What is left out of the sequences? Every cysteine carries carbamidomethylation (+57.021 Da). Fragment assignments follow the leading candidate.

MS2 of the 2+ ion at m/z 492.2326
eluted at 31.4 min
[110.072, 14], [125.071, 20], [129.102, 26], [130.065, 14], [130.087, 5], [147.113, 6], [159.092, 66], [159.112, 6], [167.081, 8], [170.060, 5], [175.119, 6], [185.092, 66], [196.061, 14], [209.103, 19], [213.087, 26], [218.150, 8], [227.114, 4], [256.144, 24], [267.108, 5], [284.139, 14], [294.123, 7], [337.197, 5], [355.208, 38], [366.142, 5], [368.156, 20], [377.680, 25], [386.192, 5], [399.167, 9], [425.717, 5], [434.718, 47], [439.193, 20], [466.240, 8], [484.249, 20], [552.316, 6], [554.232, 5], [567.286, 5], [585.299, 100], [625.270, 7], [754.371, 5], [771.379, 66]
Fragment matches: 110.07 [imm. H]; 129.10 [y1-18]; 130.09 [y1-17]; 147.11 [y1]; 159.09 [imm. W]; 185.09 [a2]; 209.10 [internal HA]; 213.09 [b2]; 218.15 [y2]; 256.14 [internal PW-28]; 267.11 [internal EH]; 284.14 [internal PW]; 337.20 [y3-18]; 355.21 [y3]; 368.16 [internal TEH]; 377.68 [y6-17^2+]; 386.19 [y6^2+]; 399.17 [b3]; 425.72 [y7-18^2+]; 434.72 [y7^2+]; 439.19 [internal TEHA]; 466.24 [y4-18]; 484.25 [y4]; 554.23 [internal WTEH]; 567.29 [y5-18]; 585.30 [y5]; 771.38 [y6]
Top hit: DPWTEHAK
Confidence in the match: 99%
Theoretical neutral mass: 982.4508 Da
Bond coverage: 7 of 7
Species: Homo sapiens
Measured neutral mass: 982.451 Da
Residues whose order the peaks leave open: none

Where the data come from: Sample species: Homo sapiens. MS/MS fragmentation: HCD.